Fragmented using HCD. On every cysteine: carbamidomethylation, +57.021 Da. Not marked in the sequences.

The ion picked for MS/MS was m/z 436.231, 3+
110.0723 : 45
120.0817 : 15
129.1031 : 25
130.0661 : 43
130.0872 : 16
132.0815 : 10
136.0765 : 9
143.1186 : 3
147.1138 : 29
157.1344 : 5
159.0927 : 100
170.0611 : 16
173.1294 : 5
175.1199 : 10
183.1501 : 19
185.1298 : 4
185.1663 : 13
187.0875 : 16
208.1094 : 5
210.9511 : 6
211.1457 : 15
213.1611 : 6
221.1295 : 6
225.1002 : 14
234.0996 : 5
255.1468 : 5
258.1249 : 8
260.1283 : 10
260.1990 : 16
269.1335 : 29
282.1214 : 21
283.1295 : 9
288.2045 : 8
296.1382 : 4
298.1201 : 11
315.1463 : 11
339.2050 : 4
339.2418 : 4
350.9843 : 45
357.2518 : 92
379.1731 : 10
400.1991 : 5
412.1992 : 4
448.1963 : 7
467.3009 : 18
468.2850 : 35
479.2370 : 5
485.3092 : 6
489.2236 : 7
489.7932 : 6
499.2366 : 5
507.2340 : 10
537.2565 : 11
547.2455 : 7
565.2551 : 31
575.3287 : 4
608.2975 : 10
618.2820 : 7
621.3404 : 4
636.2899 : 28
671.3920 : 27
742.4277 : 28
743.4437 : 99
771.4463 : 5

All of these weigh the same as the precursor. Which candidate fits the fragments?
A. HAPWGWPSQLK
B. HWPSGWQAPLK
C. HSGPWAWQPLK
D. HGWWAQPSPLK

C, namely HSGPWAWQPLK.

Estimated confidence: 0.99
Fragment ions:
159.0927	immonium W
357.2518	y3+
110.0723	immonium H
468.2850	y4-NH3+
565.2551	b5+
147.1138	y1+
742.4277	y6+
636.2899	b6+
671.3920	y5+
129.1031	y1-H2O+
282.1214	b3+
183.1501	internal PL-CO
467.3009	y4-H2O+
130.0872	y1-NH3+
260.1990	y2+
211.1457	internal PL
225.1002	b2+
537.2565	a5+
315.1463	internal WQ
608.2975	a6+
379.1731	b4+
283.1295	b5++
258.1249	internal WA
618.2820	b6-H2O+
547.2455	b5-H2O+
485.3092	y4+
339.2050	internal QPL
339.2418	y3-H2O+
412.1992	internal WQP